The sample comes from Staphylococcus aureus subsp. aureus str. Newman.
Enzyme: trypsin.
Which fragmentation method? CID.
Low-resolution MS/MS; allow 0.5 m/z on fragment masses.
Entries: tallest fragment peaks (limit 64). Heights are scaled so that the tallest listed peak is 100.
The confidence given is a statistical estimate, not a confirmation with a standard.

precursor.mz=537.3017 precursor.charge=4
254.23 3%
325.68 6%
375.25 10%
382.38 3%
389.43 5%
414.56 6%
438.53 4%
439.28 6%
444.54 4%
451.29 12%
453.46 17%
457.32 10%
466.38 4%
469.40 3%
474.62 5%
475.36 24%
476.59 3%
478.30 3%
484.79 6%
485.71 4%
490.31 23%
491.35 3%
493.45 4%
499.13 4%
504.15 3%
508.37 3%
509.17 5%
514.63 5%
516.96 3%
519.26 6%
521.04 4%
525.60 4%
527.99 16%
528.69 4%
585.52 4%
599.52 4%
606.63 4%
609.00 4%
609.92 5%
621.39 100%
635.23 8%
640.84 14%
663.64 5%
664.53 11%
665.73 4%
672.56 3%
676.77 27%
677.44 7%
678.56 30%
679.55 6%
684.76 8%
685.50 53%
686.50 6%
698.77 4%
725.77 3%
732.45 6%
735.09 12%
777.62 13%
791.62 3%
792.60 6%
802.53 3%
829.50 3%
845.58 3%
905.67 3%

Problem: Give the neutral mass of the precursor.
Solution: 2145.178 Da = 4 × (m/z − 1.00728).

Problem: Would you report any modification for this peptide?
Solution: Yes, list a heavy SILAC label on R3, a heavy SILAC label on K17 and a heavy SILAC label on R18.

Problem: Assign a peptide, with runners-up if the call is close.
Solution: IIR[Label:13C(6)15N(4)]DGIVQYEGELDTLK[Label:13C(6)15N(2)]R[Label:13C(6)15N(4)]
Estimated probability: 99%

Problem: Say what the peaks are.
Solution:
mz,ion
375.25,b3-H2O
453.46,b8++
457.32,y11+++
475.36,y8++
490.31,b4-H2O or y12+++
508.37,b4
527.99,y13+++
621.39,y10++
640.84,y16+++
678.56,b6 or y17+++
685.50,y11++
735.09,y12++
777.62,b7
905.67,b8

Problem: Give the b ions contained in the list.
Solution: b4, b7 and b8.

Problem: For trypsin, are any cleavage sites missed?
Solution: Missed sites: 0.

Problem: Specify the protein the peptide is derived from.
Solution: Translation initiation factor IF-2 (infB, A6QGG8), residues 648 to 665.